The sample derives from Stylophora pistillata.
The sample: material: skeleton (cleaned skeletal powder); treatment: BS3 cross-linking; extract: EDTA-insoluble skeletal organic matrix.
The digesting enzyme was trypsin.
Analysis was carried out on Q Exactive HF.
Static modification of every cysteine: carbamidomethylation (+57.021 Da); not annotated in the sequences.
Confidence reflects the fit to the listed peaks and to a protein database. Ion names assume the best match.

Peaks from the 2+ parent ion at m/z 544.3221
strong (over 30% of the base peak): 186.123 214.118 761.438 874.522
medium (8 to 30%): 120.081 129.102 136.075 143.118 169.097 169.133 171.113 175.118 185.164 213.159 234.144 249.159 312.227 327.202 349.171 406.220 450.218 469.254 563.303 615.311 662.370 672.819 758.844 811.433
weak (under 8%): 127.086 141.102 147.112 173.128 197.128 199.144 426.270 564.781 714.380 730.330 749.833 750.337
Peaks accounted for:
y1-H2O: 129.10
y1: 147.11
VL-CO internal: 185.16
a2: 186.12
VV internal: 199.14
VL internal: 213.16
b2: 214.12
y2: 234.14
VLV internal: 312.23
b3: 327.20
y3: 349.17
b4: 426.27
y4: 450.22
y5: 563.30
y6: 662.37
y7: 761.44
y8: 874.52
Rank 1: NVLVVLTDSK (confident, 99%)
Chemical formula: C48H86N12O16; Theoretical neutral mass: 1086.6285 Da; Intensity explained: 62%; Bonds covered: 8 of 9; Observed mass: 1086.630 Da; Residues whose order the peaks leave open: N1-V2